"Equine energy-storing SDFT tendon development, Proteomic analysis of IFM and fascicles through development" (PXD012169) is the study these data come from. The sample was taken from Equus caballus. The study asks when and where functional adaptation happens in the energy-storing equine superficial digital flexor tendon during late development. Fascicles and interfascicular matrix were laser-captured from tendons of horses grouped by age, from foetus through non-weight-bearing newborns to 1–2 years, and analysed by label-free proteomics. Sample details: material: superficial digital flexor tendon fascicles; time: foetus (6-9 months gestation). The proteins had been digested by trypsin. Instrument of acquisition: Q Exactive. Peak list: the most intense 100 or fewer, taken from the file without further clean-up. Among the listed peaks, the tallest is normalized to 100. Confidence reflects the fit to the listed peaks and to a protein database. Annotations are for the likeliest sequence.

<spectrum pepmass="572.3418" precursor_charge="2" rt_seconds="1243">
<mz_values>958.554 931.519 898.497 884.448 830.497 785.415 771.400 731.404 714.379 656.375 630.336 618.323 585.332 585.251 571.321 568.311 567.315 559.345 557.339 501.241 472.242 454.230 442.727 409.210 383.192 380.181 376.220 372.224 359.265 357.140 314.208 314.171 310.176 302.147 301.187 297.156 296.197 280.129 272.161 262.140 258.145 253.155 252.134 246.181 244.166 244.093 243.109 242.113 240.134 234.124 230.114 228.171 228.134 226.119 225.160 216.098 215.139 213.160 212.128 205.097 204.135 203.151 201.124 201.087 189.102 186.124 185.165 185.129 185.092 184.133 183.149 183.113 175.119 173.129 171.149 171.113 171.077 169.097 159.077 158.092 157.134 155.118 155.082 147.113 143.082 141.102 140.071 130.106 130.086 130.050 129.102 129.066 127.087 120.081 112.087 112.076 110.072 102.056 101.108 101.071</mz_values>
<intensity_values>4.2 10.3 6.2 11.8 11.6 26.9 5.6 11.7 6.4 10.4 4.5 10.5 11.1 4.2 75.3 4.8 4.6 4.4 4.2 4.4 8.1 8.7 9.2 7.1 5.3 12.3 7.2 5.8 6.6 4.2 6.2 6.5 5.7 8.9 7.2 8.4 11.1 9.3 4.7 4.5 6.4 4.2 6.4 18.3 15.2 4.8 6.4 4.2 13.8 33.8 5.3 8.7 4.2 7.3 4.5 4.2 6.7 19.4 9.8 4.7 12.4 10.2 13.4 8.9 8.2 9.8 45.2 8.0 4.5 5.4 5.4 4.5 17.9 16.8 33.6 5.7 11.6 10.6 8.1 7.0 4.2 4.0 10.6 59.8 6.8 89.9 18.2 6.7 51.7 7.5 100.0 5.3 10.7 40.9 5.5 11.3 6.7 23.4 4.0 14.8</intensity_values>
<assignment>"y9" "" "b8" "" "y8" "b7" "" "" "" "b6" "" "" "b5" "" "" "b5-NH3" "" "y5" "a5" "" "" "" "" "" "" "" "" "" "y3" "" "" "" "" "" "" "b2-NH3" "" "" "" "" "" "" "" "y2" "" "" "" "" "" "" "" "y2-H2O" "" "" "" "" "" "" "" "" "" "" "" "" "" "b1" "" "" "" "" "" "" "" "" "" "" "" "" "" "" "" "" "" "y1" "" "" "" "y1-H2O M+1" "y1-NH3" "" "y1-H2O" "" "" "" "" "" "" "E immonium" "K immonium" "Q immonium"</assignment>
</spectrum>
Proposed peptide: [+57.0215]-KQSALAELVK
Confidence: favoured, 80%
Other candidates: K[+57.0215]QSALAELVK, outside chance, 10%
Positional isomers that this scan does not fully resolve.
Source protein: Albumin (ALB, P35747)
Protein positions: 548-557